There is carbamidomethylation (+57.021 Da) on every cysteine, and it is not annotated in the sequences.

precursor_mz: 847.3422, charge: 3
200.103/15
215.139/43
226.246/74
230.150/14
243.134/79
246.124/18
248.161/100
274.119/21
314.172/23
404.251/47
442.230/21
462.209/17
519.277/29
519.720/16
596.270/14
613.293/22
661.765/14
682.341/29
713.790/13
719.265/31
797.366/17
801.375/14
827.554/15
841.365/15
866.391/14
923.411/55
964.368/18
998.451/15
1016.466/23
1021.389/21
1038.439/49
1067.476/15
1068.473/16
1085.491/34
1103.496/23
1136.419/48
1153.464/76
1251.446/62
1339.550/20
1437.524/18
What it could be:
#1 LEAQGNSTGGTSWDDGS(ph)DYDGVTK (0.99)
Mods: phosphorylation on S17; Molecular formula: C101H151N28O47P; Calculated monoisotopic mass: 2539.0024 Da; Mass error: +0.9 ppm; Share of listed intensity explained: 89%; Neutral mass: 2539.005 Da; Residues whose order the peaks leave open: L1-E2, G5-N6, S7-T8, G9-T11, G21-V22, T23-K24
Peak assignments:
int(AQ): 200.103
a2: 215.139
y2-H2O: 230.150
b2: 243.134
int(SW-CO): 246.124
y2: 248.161
int(SW): 274.119
b3: 314.172
y4: 404.251
b4: 442.230
y9-H3PO4++: 462.209
y5: 519.277
y10-H3PO4++: 519.720
b6-NH3: 596.270
b6: 613.293
y6: 682.341
y13-H3PO4++: 713.790
y12++: 719.265
y7: 797.366
b8: 801.375
b9-NH3: 841.365
y8-H3PO4: 866.391
y9-H3PO4: 923.411
y8: 964.368
b11-H2O: 998.451
b11: 1016.466
y9: 1021.389
y10-H3PO4: 1038.439
b12-H2O: 1085.491
b12: 1103.496
y10: 1136.419
y11-H3PO4: 1153.464
y11: 1251.446
y12-H3PO4: 1339.550
y12: 1437.524

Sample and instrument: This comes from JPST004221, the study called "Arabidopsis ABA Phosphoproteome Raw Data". The sample originates from Arabidopsis thaliana. The sample: strain: Col-0; genotype: wild type; material: root; treatment: abscisic acid (ABA); dose: 50 µM; time: 0 min; extract: phosphopeptide enrichment (HAMMOC). The protease used was trypsin. The mass spectrometer used was Q Exactive, with HCD as the fragmentation method.